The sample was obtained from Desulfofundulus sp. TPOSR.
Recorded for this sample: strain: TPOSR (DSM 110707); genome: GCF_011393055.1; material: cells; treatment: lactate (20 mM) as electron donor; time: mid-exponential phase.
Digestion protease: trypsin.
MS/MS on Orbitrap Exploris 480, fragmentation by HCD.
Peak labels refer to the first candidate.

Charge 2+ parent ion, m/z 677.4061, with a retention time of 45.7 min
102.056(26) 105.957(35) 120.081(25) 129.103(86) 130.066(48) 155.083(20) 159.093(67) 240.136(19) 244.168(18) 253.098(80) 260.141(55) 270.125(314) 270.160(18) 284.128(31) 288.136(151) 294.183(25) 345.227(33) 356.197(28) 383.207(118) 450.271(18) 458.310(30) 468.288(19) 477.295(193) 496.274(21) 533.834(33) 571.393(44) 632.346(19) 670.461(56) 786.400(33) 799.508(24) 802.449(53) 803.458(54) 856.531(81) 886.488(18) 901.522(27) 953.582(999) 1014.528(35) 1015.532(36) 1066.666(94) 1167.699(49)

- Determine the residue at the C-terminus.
  Arginine, R.

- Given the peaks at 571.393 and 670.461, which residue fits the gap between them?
  The residue matching the gap of 99.068 is valine (V), residue mass 99.068.

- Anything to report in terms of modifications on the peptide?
  None to report.

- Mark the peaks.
  345.227 y(3) +LGR; 458.310 y(4) +I; 571.393 y(5) +L; 670.461 y(6) +V; 799.508 y(7) +E; 856.531 y(8) +G; 953.582 y(9) +P; 477.295 y(9)++; 1066.666 y(10) +I; 533.834 y(10)++; 288.136 b(2) +WT; 468.288 y(9)-H2O++; 270.125 b(2)-H2O; 383.207 b(3)-H2O; 260.141 a(2); 155.083 int. PG; 284.128 int. PGE; 102.056 imm(E); 159.093 imm(W)

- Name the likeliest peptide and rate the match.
  WTIPGEVLILGR (90%)

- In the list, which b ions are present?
  b2.